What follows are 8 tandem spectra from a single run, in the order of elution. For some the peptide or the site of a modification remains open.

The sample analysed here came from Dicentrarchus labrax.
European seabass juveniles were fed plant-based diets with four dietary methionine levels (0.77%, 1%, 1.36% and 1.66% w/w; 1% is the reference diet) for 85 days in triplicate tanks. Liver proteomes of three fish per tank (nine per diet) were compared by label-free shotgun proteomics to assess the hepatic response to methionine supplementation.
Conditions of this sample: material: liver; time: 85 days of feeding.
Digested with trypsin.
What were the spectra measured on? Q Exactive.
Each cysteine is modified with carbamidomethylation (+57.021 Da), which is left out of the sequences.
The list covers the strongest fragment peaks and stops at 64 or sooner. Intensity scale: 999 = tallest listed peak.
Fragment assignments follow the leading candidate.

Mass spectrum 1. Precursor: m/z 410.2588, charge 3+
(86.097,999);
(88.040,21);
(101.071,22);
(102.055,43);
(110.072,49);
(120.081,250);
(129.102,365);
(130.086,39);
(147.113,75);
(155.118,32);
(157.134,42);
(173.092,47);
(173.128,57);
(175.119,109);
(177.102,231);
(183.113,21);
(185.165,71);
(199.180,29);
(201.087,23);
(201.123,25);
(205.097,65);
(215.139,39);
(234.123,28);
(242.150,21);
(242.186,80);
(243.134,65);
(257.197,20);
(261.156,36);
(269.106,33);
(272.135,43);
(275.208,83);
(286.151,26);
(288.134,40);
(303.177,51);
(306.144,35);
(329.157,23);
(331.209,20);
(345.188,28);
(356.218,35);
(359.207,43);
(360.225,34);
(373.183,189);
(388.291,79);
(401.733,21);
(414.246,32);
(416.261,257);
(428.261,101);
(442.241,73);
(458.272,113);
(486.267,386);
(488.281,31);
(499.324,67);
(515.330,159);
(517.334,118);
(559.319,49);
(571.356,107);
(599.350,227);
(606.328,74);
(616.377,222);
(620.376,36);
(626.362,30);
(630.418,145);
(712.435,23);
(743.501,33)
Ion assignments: 147.113 y1, 261.156 y3, 499.324 b4, 428.261 b8++, 129.102 y1-H2O, 130.086 y1-NH3, 599.350 y7-H2O, 712.435 y8-H2O, 86.097 imm(L/I), 102.055 imm(E)
Putative peptide: KELKIGSVLGGK
Reliability: 35%
Other candidates: anything else, 65%
Observed mass: 1227.755 Da

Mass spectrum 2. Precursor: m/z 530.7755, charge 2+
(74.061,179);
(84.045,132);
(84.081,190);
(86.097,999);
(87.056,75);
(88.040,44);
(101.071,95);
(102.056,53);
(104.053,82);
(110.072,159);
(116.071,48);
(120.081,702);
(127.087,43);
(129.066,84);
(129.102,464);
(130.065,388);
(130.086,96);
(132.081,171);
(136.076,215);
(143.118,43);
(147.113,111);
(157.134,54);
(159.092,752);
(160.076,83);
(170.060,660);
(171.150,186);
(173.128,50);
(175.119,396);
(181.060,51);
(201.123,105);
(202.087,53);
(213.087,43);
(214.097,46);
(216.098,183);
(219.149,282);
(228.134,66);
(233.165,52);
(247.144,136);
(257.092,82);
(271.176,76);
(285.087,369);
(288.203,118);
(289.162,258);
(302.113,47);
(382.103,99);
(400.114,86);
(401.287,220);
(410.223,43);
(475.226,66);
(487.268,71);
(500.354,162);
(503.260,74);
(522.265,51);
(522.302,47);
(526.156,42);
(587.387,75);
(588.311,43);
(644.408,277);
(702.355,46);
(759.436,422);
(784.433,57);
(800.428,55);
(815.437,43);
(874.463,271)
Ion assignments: nothing assigned
Putative peptide: no peptide assigned
Observed mass: 1059.536 Da

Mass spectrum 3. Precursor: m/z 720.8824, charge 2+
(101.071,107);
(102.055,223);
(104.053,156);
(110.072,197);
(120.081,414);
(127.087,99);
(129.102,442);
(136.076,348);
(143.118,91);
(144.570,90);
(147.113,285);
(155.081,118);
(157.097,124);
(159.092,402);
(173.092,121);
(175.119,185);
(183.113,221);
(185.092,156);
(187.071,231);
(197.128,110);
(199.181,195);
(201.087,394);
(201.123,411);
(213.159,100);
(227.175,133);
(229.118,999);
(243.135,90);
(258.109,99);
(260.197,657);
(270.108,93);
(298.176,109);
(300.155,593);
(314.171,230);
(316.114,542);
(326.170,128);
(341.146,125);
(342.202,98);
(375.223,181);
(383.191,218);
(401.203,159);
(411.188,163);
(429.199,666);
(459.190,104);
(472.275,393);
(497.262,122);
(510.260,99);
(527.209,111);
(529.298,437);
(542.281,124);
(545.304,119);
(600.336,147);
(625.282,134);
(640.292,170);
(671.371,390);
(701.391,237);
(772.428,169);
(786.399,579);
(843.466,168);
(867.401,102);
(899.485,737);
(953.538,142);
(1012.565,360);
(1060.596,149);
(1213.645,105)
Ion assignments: nothing assigned
Putative peptide: not identified
Observed mass: 1439.750 Da

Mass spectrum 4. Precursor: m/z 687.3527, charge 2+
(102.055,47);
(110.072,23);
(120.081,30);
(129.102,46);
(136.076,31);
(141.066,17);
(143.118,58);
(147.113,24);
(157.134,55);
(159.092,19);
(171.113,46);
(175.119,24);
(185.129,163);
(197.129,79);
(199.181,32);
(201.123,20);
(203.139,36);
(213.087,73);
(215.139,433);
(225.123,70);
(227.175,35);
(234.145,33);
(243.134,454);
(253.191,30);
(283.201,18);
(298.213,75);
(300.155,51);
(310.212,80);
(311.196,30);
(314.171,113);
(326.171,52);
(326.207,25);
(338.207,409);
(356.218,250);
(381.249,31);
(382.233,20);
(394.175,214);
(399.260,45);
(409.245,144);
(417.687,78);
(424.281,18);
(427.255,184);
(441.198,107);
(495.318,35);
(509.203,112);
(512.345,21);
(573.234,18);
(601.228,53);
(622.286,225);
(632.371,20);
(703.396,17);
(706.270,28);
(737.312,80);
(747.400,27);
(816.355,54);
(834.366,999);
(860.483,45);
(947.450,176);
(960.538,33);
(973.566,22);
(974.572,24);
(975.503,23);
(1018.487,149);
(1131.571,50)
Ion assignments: nothing assigned
Putative peptide: no reliable match
Observed mass: 1372.691 Da

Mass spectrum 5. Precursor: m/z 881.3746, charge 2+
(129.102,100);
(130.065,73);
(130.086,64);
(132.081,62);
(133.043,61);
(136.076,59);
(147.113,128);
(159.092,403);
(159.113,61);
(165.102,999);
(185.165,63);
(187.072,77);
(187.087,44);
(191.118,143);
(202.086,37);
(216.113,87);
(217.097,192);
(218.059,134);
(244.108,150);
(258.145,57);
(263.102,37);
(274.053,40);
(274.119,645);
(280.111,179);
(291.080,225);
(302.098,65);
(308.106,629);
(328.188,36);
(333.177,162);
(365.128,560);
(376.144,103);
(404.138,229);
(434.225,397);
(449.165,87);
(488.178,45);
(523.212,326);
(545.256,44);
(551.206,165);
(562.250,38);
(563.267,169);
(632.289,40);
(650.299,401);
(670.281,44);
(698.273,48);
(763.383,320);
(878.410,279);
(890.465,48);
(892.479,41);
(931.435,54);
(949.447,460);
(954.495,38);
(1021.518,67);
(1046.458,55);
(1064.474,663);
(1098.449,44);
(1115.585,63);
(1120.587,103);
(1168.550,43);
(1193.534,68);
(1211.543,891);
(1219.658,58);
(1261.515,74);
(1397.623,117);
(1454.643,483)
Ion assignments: nothing assigned
Putative peptide: no confident match
Observed mass: 1760.735 Da

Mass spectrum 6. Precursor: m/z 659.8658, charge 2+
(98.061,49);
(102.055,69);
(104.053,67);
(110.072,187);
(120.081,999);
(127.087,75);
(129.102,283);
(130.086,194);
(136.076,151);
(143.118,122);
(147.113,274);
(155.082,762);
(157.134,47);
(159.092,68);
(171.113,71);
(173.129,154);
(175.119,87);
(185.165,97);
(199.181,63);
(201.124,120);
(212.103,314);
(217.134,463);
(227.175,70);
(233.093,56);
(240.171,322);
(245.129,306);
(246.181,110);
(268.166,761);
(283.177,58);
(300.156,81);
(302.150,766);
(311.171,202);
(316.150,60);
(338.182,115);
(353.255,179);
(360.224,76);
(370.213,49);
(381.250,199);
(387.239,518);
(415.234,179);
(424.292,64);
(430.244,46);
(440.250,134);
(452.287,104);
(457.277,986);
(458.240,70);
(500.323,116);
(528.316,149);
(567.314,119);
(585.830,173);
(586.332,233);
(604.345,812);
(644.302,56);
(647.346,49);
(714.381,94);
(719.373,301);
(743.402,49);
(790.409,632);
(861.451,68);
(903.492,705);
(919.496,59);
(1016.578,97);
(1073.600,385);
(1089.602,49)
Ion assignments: nothing assigned
Putative peptide: none found
Observed mass: 1317.717 Da

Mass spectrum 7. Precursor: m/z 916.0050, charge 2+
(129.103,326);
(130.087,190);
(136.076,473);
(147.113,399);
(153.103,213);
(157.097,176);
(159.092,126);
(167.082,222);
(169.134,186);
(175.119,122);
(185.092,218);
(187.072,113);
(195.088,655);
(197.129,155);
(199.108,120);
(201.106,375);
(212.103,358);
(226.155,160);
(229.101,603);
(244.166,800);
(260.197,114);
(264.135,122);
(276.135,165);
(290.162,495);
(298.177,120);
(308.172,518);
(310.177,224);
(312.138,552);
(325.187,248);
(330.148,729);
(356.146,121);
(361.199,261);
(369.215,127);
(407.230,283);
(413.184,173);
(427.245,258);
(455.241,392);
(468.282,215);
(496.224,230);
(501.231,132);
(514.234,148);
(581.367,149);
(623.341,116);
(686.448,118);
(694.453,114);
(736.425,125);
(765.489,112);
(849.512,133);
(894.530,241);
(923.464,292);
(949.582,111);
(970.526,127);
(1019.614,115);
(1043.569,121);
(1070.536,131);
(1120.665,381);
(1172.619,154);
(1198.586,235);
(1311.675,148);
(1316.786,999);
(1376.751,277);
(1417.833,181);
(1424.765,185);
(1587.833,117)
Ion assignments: nothing assigned
Putative peptide: none found
Observed mass: 1829.995 Da

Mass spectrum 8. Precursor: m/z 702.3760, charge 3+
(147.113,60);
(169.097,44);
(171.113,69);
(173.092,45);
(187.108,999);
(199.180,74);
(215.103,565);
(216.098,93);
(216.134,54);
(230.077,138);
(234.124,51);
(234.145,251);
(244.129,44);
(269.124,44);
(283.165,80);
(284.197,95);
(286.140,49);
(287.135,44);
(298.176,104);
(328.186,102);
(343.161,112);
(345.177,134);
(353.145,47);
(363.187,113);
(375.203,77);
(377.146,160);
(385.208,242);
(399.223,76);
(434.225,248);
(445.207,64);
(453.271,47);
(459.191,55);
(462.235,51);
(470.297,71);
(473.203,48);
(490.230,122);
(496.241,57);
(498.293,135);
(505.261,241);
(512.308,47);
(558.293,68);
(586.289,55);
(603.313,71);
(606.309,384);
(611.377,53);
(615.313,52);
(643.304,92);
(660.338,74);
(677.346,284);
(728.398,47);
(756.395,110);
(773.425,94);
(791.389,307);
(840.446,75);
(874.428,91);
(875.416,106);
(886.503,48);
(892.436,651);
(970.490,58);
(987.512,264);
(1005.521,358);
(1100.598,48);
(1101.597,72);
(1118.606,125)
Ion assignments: nothing assigned
Putative peptide: unknown
Observed mass: 2104.106 Da